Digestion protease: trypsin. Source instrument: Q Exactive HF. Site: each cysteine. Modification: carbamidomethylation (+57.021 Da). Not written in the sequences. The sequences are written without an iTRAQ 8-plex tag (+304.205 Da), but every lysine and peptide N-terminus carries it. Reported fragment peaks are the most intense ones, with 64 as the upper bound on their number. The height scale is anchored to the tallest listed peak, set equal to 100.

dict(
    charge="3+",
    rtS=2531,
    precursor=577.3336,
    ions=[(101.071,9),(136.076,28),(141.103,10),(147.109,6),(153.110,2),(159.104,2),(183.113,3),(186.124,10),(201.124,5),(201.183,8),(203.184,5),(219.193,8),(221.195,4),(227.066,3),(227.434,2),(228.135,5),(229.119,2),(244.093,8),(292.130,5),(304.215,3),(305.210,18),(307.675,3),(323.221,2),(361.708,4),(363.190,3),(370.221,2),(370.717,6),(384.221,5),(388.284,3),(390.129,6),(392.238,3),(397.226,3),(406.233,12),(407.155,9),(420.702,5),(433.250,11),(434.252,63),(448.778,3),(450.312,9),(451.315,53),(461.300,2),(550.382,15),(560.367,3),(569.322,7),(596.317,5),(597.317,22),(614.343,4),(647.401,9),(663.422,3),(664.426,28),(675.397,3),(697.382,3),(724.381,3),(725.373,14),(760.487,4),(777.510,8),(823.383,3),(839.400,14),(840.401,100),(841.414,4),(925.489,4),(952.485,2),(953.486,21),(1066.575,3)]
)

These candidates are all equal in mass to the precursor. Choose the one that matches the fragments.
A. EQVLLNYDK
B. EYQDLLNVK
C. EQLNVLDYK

It is B, EYQDLLNVK. Matched b and y ion counts: 2 for A, 10 for B and 3 for C.

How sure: 99%
Interpreted peaks:
  451.315 y_1
  550.382 y_2
  664.426 y_3
  777.510 y_4
  434.252 b_1
  597.317 b_2
  725.373 b_3
  840.401 b_4
  953.486 b_5
  1066.575 b_6
  647.401 y_3-NH3
  760.487 y_4-NH3
  823.383 b_4-NH3
  569.322 a_2
  697.382 a_3
  925.489 a_5
  201.124 internal DL-CO
  228.135 internal LN
  229.119 internal DL
  244.093 internal QD
  292.130 internal YQ
  407.155 internal YQD
  101.071 Imm-Q
  136.076 Imm-Y
  305.210 intact tag